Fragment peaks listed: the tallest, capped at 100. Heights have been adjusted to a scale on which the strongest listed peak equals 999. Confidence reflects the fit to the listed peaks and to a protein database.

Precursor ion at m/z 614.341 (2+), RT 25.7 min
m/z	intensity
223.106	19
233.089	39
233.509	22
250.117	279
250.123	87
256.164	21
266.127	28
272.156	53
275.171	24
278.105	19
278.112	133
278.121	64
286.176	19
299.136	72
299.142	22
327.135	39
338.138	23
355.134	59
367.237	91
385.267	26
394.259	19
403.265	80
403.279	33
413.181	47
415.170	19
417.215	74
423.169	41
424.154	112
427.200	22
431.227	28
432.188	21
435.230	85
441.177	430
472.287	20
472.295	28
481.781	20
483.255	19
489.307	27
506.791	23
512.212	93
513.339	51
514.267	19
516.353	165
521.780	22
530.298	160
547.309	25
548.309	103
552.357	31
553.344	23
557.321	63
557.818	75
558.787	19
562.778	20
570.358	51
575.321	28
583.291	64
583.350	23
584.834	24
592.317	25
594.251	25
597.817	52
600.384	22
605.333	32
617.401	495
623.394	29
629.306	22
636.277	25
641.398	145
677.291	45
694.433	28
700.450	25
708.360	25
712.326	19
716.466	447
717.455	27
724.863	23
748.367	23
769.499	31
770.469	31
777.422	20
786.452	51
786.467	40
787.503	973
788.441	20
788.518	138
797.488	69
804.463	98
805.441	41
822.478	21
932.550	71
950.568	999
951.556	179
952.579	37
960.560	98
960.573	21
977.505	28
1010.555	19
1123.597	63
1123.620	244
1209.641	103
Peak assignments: [(250.117, "a2"), (275.171, "y2"), (278.112, "b2"), (327.135, "internal-YY"), (394.259, "y7^2"), (403.265, "y3"), (413.181, "a3"), (423.169, "b3-H2O"), (424.154, "b3-NH3"), (441.177, "b3"), (512.212, "b4"), (516.353, "y4"), (548.309, "y9-H2O^2"), (557.321, "y9^2"), (557.818, "y9^2 M+1"), (594.251, "b5-NH3"), (605.333, "p-H2O^2"), (617.401, "y5"), (712.326, "b6"), (716.466, "y6"), (769.499, "y7-H2O"), (770.469, "y7-NH3"), (787.503, "y7"), (932.550, "y8-H2O"), (950.568, "y8")]
Call: NYYAVTLKQK
Estimated probability: 0.99
PTMs: none | Intensity explained: 58% | Cleavages seen: 8 of 9 | Measured neutral mass: 1226.667 Da

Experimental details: Origin (species): Chryseobacterium nematophagum. Sample conditions: material: culture supernatant (secreted proteins); genotype: wild type; time: overnight culture; extract: TCA precipitation. Digested with trypsin. Spectra were acquired on timsTOF HT.